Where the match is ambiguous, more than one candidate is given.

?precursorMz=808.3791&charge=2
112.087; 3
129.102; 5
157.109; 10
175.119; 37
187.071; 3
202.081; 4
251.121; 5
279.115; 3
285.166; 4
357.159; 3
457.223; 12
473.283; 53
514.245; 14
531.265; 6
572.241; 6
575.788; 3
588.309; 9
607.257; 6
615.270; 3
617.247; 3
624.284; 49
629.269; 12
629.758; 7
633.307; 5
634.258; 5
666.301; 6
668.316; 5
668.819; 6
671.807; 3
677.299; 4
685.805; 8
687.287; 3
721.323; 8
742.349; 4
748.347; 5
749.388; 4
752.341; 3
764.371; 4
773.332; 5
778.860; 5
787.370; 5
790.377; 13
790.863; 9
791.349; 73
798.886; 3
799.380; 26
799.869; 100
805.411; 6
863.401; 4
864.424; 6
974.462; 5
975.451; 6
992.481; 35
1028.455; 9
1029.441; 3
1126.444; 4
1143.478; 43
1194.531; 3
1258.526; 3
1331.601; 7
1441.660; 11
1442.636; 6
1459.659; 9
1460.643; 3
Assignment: RQHSDQFEDNLAR, probability 0.90
Modifications: none
Formula: C66H102N24O24
Calculated monoisotopic mass: 1614.7499 Da
Matched intensity: 66%
Bond coverage: 10 of 12
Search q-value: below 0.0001
Species: Akkermansia muciniphila
Residues whose order the peaks leave open: S4-D5, F7-E8
Peaks accounted for:
m/z 799.87: precursor-NH3²⁺
m/z 473.28: y4
m/z 624.28: b5
m/z 1143.48: b9
m/z 175.12: y1
m/z 992.48: y8
m/z 799.38: precursor-H2O²⁺
m/z 629.27: b10²⁺
m/z 1441.66: b12
m/z 157.11: y1-H2O
m/z 588.31: y5
m/z 1459.66: y12
m/z 1028.46: b8
m/z 685.81: b11²⁺
m/z 721.32: b12²⁺
m/z 1331.60: y11
m/z 1442.64: y12-NH3
m/z 666.30: y11²⁺
m/z 864.42: y7
m/z 607.26: b5-NH3
m/z 975.45: y8-NH3
m/z 572.24: b9²⁺
m/z 974.46: y8-H2O
m/z 677.30: b11-NH3²⁺
m/z 285.17: b2
m/z 1126.44: b9-NH3
m/z 1194.53: y10
m/z 112.09: R-NH3 immonium
m/z 752.34: b6

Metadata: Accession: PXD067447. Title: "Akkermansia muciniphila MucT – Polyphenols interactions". Organism of origin: Akkermansia muciniphila ATCC BAA-835. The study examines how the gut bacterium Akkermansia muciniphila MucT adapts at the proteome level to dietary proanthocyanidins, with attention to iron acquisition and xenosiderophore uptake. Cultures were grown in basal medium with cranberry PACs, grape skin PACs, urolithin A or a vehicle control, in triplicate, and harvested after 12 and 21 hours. Sample conditions: strain: MucT (ATCC BAA-835); material: cells; medium: basal medium; treatment: vehicle control; time: 21 h. Enzyme: trypsin. Instrument: Orbitrap Exploris 480 (fragmentation by HCD).